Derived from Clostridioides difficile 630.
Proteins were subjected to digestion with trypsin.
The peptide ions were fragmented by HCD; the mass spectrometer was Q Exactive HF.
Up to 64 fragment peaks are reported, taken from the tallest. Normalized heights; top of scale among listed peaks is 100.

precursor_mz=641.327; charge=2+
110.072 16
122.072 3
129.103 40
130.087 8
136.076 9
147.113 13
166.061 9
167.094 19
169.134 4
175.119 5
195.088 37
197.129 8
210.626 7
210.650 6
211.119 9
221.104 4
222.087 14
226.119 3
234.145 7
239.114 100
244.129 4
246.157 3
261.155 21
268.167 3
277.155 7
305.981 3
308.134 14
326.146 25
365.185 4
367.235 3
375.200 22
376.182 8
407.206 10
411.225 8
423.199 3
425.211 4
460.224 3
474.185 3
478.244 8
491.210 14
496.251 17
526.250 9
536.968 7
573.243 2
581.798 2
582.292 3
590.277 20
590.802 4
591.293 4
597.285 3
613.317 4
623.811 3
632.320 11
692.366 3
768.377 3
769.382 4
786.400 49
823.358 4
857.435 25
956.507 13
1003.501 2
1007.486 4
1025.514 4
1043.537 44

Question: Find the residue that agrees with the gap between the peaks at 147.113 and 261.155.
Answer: The residue matching the gap of 114.042 is asparagine (N), residue mass 114.043.

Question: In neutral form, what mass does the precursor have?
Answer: In daltons, 1280.639, from (m/z − 1.00728) × 2.

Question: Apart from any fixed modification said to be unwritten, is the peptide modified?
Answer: The answer is no.

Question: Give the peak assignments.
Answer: 147.113 is y1; 261.155 is y2; 376.182 is y3; 491.210 is y4; 590.277 is y5; 786.400 is y7; 857.435 is y8; 956.507 is y9; 1043.537 is y10; 590.802 is y11^2; 239.114 is b2; 326.146 is b3; 425.211 is b4; 496.251 is b5; 692.366 is b7; 129.103 is y1-H2O; 130.087 is y1-NH3; 244.129 is y2-NH3; 474.185 is y4-NH3; 581.798 is y11-H2O^2; 582.292 is y11-NH3^2; 221.104 is b2-H2O; 308.134 is b3-H2O; 407.206 is b4-H2O; 478.244 is b5-H2O; 211.119 is a2; 632.320 is precursor-H2O^2; 169.134 is PV-CO internal; 197.129 is PV internal; 268.167 is VAP internal; 367.235 is VAPV internal; 411.225 is PVVD internal; 526.250 is PVVDD internal; 110.072 is imm(H)

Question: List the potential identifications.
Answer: THSVAPVVDDNK, probability 99%

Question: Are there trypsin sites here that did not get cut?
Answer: No site was missed.